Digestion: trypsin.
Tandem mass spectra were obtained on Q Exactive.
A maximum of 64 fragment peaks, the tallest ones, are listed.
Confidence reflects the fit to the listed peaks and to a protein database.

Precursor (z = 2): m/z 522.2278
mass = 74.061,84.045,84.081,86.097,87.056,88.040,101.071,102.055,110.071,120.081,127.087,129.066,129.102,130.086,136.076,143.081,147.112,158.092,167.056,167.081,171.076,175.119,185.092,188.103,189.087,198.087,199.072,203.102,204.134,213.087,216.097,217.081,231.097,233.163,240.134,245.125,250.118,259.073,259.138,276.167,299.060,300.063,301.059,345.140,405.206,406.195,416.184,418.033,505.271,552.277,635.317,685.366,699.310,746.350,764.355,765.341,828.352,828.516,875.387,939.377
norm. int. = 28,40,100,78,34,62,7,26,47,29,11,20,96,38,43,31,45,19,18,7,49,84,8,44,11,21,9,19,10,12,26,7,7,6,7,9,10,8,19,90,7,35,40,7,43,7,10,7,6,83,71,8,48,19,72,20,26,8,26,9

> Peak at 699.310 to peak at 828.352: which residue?
The observed gap, 129.042, agrees with the residue mass of glutamate (E), 129.043.

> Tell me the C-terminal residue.
That is arginine (R).

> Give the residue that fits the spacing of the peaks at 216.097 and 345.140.
It works out to 129.043, which fits glutamate (E) (residue mass 129.043).

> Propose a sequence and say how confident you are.
NTEM[Oxidation]FETR
Certainty: near certain, 99%
Close rivals: none close

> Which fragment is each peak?
276.167 is y2, 175.119 is y1, 552.277 is y4, 764.355 is y6-CH4SO, 635.317 is y5-CH4SO, 699.310 is y5, 188.103 is a2, 405.206 is y3, 84.045 is Imm-E-H2O, 87.056 is a1, 120.081 is Imm-F, 74.061 is Imm-T, 216.097 is b2, 828.352 is y6, 102.055 is Imm-E, 198.087 is b2-H2O, 158.092 is y1-NH3, 259.138 is y2-NH3, 199.072 is b2-NH3, 345.140 is b3

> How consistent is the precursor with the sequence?
Expected m/z 522.2268; deviation +2.0 ppm.